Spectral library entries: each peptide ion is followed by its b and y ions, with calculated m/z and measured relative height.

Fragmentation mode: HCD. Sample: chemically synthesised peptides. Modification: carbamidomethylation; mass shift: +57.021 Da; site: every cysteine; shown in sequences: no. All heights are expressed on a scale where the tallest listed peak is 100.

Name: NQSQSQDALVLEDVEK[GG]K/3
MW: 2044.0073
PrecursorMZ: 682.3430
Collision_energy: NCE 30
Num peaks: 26
147.113 9 y(1)
243.109 30 b(2)
330.141 5 b(3)
389.251 37 y(2)
458.199 4 b(4)
487.761 12 y(7)++
518.293 25 y(3)
537.295 4 y(8)++
545.231 4 b(5)
617.362 24 y(4)
673.290 2 b(6)
686.870 1 y(11)++
732.389 58 y(5)
788.317 20 b(7)
794.415 5 y(13)++
859.354 38 b(8)
861.431 81 y(6)
901.960 7 y(15)++
972.438 25 b(9)
974.515 100 y(7)
1071.506 9 b(10)
1073.584 41 y(8)
1186.668 10 y(9)
1257.705 5 y(10)
1372.732 4 y(11)
1587.822 2 y(13)

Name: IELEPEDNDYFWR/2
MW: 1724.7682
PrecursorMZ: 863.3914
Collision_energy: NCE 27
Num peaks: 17
175.119 3 y(1)
243.134 70 b(2)
356.218 29 b(3)
361.198 4 y(2)
485.261 20 b(4)
508.267 5 y(3)
621.265 64 y(9)++
671.330 7 y(4)
685.786 3 y(10)++
742.328 2 y(11)++
786.357 2 y(5)
900.400 6 y(6)
1015.427 7 y(7)
1144.469 4 y(8)
1241.522 100 y(9)
1370.565 8 y(10)
1483.649 5 y(11)

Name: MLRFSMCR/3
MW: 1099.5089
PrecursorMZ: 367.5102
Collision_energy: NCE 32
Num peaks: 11
175.119 46 y(1)
201.120 5 b(3)++
335.150 20 y(2)
401.233 6 b(3)
428.699 22 y(6)++
466.190 14 y(3)
485.241 100 y(7)++
548.301 3 b(4)
553.222 16 y(4)
635.333 12 b(5)
700.291 30 y(5)

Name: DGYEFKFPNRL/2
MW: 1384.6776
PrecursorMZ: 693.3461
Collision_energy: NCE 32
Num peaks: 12
336.119 26 b(3)
465.162 22 b(4)
499.299 95 y(4)
607.322 14 y(9)++
612.230 13 b(5)
627.799 13 b(10)++
635.833 29 y(10)++
646.367 100 y(5)
774.462 66 y(6)
887.393 20 b(7)
921.531 71 y(7)
1050.573 21 y(8)

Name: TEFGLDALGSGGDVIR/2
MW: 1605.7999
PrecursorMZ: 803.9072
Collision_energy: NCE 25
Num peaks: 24
175.119 5 y(1)
231.098 23 b(2)
288.203 4 y(2)
378.166 7 b(3)
387.271 4 y(3)
435.187 9 b(4)
502.298 2 y(4)
548.271 9 b(5)
559.320 4 y(5)
616.341 17 y(6)
663.298 8 b(6)
688.862 37 y(14)++
703.373 20 y(7)
734.336 14 b(7)
760.395 100 y(8)
847.420 11 b(8)
873.479 36 y(9)
904.441 3 b(9)
944.516 23 y(10)
991.473 2 b(10)
1059.543 41 y(11)
1172.627 6 y(12)
1229.648 17 y(13)
1376.717 10 y(14)

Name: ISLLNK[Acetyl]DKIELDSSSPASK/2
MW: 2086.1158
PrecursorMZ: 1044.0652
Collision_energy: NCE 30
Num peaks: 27
147.113 7 y(1)
201.123 12 b(2)
234.145 32 y(2)
305.182 4 y(3)
314.207 17 b(3)
402.235 100 y(4)
489.267 18 y(5)
576.299 6 y(6)
663.331 40 y(7)
711.440 7 b(6)
778.358 18 y(8)
826.467 7 b(7)
830.923 14 y(15)++
887.465 19 y(16)++
891.442 23 y(9)
944.007 11 y(17)++
987.523 16 y(18)++
1020.484 30 y(10)
1067.646 17 b(9)
1133.568 22 y(11)
1196.688 8 b(10)
1261.663 19 y(12)
1376.690 17 y(13)
1424.800 7 b(12)
1546.796 6 y(14)
1660.839 6 y(15)
1685.896 5 b(15)

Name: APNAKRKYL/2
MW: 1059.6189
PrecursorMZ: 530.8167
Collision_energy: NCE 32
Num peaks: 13
169.097 8 b(2)
283.140 5 b(3)
295.165 6 y(2)
383.738 10 b(7)++
446.772 16 y(7)++
465.269 19 b(8)++
495.298 100 y(8)++
579.361 6 y(4)
707.456 13 y(5)
766.468 5 b(7)
778.493 22 y(6)
892.536 46 y(7)
989.589 6 y(8)